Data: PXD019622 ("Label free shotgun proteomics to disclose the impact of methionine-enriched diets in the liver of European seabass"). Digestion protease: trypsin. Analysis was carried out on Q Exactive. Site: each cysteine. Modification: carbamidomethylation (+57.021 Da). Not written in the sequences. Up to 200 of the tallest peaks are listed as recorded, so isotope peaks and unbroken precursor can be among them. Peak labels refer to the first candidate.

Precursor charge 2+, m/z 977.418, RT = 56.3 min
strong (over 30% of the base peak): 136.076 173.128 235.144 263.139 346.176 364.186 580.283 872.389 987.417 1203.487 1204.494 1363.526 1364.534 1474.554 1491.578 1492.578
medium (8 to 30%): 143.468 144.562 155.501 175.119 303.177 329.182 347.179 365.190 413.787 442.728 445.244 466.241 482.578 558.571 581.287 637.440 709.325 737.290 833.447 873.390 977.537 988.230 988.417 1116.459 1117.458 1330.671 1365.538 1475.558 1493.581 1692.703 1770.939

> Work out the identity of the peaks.
136.08 imm Y; 175.12 y1; 235.14 a2; 263.14 b2; 303.18 y2; 329.18 int(TVQ); 346.18 b3-H2O; 347.18 b3-H2O 13C; 364.19 b3; 365.19 b3 13C; 445.24 b4-H2O; 466.24 y3; 580.28 y4; 581.29 y4 13C; 709.33 y5; 737.29 y11-H2O²⁺; 872.39 y6; 873.39 y6 13C; 987.42 y7; 988.42 y7 13C; 1116.46 y8; 1117.46 y8 13C; 1203.49 y9; 1204.49 y9 13C; 1363.53 y10; 1364.53 y10 13C; 1365.54 y10 13C2; 1474.55 y11-NH3; 1475.56 y11-NH3 13C; 1491.58 y11; 1492.58 y11 13C; 1493.58 y11 13C2

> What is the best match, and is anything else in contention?
VYTVQCSEDYENYQR
Assignment confidence: confident

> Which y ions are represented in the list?
y1, y2, y3, y4, y5, y6, y7, y8, y9, y10 and y11.

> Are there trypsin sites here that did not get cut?
None present.

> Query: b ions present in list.
b2 and b3.

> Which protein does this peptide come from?
2-oxoglutarate and iron dependent oxygenase domain containing 3 (ogfod3, E6ZGI8), residues 82 to 96.